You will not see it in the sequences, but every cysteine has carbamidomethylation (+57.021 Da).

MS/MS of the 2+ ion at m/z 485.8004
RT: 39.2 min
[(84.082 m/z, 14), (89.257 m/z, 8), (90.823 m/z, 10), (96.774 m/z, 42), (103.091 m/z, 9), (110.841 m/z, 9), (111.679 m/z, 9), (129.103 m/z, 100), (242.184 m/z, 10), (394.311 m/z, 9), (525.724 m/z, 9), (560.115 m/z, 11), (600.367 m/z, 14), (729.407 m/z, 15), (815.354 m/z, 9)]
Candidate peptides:
1. LKEPSVVAK	fairly confident
PTMs: none
Error: +0.4 ppm
Share of listed intensity explained: 55%
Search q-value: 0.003
Order taken from the database: L1-K2, P4-K9
Annotated peaks:
mz,ion
84.08,imm(K-NH3)
129.10,y1-H2O
242.18,b2
600.37,y6
729.41,y7

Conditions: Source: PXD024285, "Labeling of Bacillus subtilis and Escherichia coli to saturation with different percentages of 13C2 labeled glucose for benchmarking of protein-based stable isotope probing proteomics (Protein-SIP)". The study's record names Escherichia coli and Bacillus subtilis subsp. subtilis 6051-HGW. Experimental condition: strain: ATCC 6051; material: cells; medium: Bacillus minimal medium with glucose; treatment: glucose-2-13C labeling; dose: 0% 13C2 glucose (natural abundance). The sample was digested using trypsin. Fragmentation was carried out by HCD, with Q Exactive Plus as the instrument.